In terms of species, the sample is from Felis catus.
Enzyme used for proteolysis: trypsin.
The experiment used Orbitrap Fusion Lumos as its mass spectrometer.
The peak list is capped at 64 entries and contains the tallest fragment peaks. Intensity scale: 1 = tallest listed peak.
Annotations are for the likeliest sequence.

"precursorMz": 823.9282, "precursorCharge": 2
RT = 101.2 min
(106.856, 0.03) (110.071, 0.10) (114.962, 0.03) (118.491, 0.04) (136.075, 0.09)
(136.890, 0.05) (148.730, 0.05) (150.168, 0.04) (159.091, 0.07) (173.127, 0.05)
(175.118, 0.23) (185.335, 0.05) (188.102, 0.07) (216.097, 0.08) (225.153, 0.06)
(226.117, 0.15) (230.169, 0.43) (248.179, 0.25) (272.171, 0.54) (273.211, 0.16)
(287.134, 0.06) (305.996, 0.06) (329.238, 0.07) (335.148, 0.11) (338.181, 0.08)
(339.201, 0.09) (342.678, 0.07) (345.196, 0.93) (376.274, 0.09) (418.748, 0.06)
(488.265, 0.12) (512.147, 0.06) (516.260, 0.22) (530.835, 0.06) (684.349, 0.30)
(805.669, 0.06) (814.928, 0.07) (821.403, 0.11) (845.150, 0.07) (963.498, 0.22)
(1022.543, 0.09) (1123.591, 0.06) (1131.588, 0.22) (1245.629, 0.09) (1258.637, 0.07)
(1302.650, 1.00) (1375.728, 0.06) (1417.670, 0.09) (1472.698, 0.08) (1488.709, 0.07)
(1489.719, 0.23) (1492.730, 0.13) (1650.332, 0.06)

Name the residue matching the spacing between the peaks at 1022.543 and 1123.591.
Between the peaks lies a gap of 101.048, matching threonine (T), for which the residue mass is 101.048.

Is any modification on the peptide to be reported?
Yes, list a TMT 6/10/11-plex tag on the N-terminus and deamidation on N1.

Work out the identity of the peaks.
175.12 [y(1)], 338.18 [y(2)], 963.50 [y(7)], 1131.59 [y(9)], 1245.63 [y(10)], 1302.65 [y(11)], 345.20 [b(1)], 516.26 [b(3)], 684.35 [b(5)], 1022.54 [b(8)], 1123.59 [b(9)], 488.27 [a(3)], 226.12 [internal PQ], 339.20 [internal PQI], 136.08 [Y immonium], 159.09 [W immonium], 230.17 [tag ion]

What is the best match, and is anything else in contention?
#1 [+229.1629]-N[+0.9840]GNPAPQITWYR (near certain, 99%)

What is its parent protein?
Ig-like domain-containing protein (BCAM, A0ABI7Y6U1), residues 169 to 180.